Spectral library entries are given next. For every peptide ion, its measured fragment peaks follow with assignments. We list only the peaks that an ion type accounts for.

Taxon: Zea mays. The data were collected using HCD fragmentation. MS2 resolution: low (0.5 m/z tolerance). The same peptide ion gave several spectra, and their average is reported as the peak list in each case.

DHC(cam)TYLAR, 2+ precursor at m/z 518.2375
253.13: 100 = b2 / 623.43: 58 = y5
509.45: 31 = parent-H2O 2+ / 175.14: 23 = y1
522.41: 17 = y4 / 359.30: 9 = y3
136.01: 9 = imm. Y / 766.46: 7 = y6-NH3
765.46: 5 = y6-H2O / 158.13: 4 = y1-NH3
342.28: 3 = y3-NH3 / 605.44: 3 = y5-H2O
P(correct): 99%